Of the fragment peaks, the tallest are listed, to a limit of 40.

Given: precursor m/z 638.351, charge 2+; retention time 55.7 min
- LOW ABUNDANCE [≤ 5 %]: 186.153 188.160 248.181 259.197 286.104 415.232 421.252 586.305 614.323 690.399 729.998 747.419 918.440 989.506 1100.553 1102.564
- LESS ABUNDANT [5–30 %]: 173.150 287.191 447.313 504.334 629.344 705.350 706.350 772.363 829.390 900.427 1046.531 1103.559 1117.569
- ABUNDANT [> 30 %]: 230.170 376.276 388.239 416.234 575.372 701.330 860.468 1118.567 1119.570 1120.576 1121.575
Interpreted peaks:
- y1, 376.276
- y2, 447.313
- y3, 504.334
- y4, 575.372
- y5, 690.399
- y6, 747.419
- y7, 860.468
- y8, 989.506
- b1, 287.191
- b2, 416.234
- b4, 586.305
- b5, 701.330
- b6, 772.363
- b7, 829.390
- b8, 900.427
- a1, 259.197
- a2, 388.239
- precursor-H2O++, 629.344
- P[Oxidation]GD internal, 286.104
- intact tag, 230.170
Best match: [TMT6plex]-GEP[Oxidation]GDAGAK[TMT6plex]
Confidence: 90%
PTMs: a TMT 6/10/11-plex tag on the N-terminus, oxidation on P3 and a TMT 6/10/11-plex tag on K9
Chemical formula: C48[13C]8H92N12[15N]2O19
Calculated mass: 1274.6872 Da
Cleavages seen: 8 of 8
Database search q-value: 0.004
Taxon: Homo sapiens
Neutral mass: 1274.687 Da
Residues whose order the peaks leave open: none

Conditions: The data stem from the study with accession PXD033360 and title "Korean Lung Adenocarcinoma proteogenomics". The sample material stems from Homo sapiens. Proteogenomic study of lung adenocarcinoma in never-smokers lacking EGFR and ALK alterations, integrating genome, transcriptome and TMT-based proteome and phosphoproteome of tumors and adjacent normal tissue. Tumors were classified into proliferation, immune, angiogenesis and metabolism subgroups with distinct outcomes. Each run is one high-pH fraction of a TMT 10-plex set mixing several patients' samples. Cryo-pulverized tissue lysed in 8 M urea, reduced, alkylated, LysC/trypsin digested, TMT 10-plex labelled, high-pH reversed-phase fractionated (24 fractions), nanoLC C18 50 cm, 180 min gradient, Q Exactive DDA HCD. Experimental condition: material: lung tissue; clinical group: never-smoker lung adenocarcinoma without EGFR or ALK alteration; extract: tryptic peptides, high-pH reversed-phase fraction, global proteome; fraction: 12. Protein digestion was performed with trypsin. How were the spectra acquired? On Q Exactive, using HCD.